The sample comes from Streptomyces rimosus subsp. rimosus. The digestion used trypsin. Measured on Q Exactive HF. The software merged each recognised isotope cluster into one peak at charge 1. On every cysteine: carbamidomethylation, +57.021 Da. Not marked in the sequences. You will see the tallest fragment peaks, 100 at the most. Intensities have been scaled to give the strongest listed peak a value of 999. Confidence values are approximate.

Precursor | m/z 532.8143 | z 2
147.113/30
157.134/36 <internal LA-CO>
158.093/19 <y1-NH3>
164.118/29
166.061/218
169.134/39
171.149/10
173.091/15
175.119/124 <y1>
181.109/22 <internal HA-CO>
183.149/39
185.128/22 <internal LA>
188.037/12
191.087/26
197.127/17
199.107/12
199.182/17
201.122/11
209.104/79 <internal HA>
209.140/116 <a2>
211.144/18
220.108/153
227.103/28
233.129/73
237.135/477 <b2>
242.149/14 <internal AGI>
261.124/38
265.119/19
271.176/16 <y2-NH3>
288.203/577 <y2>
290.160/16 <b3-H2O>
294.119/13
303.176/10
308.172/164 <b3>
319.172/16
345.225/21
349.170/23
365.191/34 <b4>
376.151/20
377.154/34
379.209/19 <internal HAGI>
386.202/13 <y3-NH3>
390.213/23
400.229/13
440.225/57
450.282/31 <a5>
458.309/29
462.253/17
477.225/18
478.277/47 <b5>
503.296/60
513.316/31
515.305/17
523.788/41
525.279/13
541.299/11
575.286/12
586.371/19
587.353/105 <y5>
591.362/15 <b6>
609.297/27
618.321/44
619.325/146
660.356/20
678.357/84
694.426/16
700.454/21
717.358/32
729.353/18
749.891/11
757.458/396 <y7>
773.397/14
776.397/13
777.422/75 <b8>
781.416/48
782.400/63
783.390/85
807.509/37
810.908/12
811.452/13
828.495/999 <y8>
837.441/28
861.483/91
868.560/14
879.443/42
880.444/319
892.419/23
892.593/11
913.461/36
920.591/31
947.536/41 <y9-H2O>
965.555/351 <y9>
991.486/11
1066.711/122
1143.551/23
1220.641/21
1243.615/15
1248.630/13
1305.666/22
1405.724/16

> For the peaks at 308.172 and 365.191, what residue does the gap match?
The observed gap, 57.019, agrees with the residue mass of glycine (G), 57.021.

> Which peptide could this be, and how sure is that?
* VHAGILADLR 99%

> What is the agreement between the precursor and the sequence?
The theoretical value, m/z 532.8142, yields a relative error of +0.2 ppm.

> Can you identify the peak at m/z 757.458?
The m/z 757.458 peak is y7, meaning the last 7 residues (GILADLR), charge 1+.